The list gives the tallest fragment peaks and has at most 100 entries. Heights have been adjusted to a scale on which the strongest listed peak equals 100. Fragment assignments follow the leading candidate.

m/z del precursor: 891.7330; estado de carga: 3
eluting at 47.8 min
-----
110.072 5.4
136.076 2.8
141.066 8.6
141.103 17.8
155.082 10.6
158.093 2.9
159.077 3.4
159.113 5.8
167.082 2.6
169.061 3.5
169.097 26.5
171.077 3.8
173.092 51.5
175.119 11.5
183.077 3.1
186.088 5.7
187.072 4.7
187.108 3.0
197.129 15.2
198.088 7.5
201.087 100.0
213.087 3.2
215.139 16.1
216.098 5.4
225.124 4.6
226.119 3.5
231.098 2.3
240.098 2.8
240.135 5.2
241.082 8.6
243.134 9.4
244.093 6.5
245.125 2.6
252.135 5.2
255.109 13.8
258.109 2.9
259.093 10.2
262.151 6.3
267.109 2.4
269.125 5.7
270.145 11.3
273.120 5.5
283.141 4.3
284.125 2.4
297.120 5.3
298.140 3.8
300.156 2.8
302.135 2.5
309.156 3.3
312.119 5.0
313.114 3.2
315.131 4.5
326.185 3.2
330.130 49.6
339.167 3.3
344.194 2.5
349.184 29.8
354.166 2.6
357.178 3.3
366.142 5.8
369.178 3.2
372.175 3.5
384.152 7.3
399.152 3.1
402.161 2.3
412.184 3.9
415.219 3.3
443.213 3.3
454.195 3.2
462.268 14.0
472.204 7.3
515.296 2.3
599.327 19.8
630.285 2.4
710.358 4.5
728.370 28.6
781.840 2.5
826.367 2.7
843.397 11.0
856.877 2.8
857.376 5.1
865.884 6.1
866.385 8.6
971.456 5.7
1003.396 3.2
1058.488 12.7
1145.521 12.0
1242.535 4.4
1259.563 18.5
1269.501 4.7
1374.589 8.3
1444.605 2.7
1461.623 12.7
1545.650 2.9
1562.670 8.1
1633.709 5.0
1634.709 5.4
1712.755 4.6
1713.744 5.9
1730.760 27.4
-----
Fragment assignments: 201.087 b(2); 173.092 a(2); 330.130 b(3); 349.184 y(3); 728.370 y(6); 1730.760 y(16); 169.097 PA internal; 599.327 y(5); 1259.563 y(11); 141.103 PA-CO internal; 215.139 EI-CO internal; 197.129 VP internal; 462.268 y(4); 1058.488 y(9); 1461.623 y(13); 1145.521 y(10); 175.119 y(1); 270.145 PAT internal; 843.397 y(7); 259.093 EE internal; 243.134 EI internal; 866.385 y(16)++ M+1; 141.066 AS-H2O internal; 241.082 EE-H2O internal; 1374.589 y(12); 1562.670 y(14); 198.088 SQ-H2O internal; 472.204 PATSD internal; 244.093 QD internal; 262.151 y(2); 865.884 y(16)++; 1713.744 y(16)-NH3; 159.113 SV-CO internal; 186.088 GGA internal; 971.456 y(8); 273.120 GGAS internal; 110.072 Imm-H; 1634.709 y(15) M+1; 216.098 SQ internal; 252.135 PAT-H2O internal; 857.376 y(16)-NH3++; 312.119 b(3)-H2O; 1633.709 y(15); 187.072 EG internal; 225.124 EI-H2O internal; 1712.755 y(16)-H2O; 710.358 y(6)-H2O; 315.131 EGGA internal; 1242.535 y(11)-NH3; 372.175 EEI internal; 169.061 EG-H2O internal; 159.077 AS internal; 357.178 IEGG internal; 443.213 b(4); 415.219 a(4); 183.077 b(2)-H2O; 187.108 SV internal; 158.093 y(1)-NH3; 1545.650 y(14)-NH3; 856.877 y(16)-H2O++; 300.156 IEG internal; 826.367 b(9)-H2O; 1444.605 y(13)-NH3; 354.166 EEI-H2O internal; 245.125 y(2)-NH3; 781.840 y(14)++; 302.135 a(3); 630.285 y(11)++; 267.109 EH internal; 231.098 EE-CO internal
Possible identities:
  AEEIEGGASVPATSDNSSQDEHISSR (99%)
PTMs: none; Molecular formula: C106H169N33O48; Calculated monoisotopic mass: 2672.1798 Da; Organism: Drosophila melanogaster; Precursor neutral mass: 2672.177 Da

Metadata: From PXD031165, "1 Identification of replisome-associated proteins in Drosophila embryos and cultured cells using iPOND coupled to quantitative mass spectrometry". The specimen is from Drosophila melanogaster. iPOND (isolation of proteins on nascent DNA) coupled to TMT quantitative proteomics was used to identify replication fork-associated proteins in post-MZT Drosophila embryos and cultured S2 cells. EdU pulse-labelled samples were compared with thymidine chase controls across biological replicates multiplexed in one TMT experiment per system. Recorded for this sample: extract: iPOND streptavidin pull-down of EdU-labelled nascent chromatin; multiplexed conditions: EdU pulse and thymidine chase replicates. The protein sample was treated with trypsin for digestion. Fragmentation technique: HCD.